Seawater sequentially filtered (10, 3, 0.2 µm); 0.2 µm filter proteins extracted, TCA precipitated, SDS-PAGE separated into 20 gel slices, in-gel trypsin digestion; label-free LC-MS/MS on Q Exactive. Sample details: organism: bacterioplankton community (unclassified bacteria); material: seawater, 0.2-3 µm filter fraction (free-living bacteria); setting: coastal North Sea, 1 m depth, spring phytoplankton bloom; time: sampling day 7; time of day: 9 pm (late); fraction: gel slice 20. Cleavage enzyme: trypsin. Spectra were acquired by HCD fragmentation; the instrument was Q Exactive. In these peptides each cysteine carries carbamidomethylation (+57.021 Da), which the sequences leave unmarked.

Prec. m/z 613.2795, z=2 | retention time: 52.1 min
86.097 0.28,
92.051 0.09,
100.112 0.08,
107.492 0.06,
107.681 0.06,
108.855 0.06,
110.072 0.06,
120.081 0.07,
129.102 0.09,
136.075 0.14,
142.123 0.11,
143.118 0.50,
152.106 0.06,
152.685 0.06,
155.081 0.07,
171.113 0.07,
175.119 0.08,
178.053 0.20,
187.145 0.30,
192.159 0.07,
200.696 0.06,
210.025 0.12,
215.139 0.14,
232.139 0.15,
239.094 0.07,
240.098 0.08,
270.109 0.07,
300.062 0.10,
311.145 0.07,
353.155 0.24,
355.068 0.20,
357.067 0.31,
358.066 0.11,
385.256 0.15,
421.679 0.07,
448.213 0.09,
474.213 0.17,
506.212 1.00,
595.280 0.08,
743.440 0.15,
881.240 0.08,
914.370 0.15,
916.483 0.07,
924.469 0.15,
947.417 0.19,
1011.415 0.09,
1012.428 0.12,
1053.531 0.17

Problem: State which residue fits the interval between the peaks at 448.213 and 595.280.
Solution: The interval measures 147.067 and matches phenylalanine (F), residue mass 147.068.

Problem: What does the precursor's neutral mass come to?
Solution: 1224.544 Da, i.e. (m/z − 1.00728) × 2.

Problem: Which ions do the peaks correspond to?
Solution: 175.119: y1; 232.139: y2; 448.213: y4; 595.280: y5; 914.370: y8; 1011.415: y9; 506.212: y9^2; 215.139: b2; 947.417: y9-CH4SO; 474.213: y9-CH4SO^2; 187.145: a2; 270.109: internal PGD; 86.097: Imm-L/I; 120.081: Imm-F

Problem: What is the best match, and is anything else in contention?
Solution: LTPGDM[Oxidation]FSEGR, firm, 99%

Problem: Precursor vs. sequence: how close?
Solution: Taking 613.2795 as the calculated m/z, the error equals 0.0 ppm.

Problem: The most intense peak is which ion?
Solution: m/z 506.212 is y9^2: the last 9 residues (PGDMFSEGR), charge 2+.

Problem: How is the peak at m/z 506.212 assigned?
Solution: That's y9^2 at m/z 506.212, in other words the last 9 residues (PGDMFSEGR), charge 2+.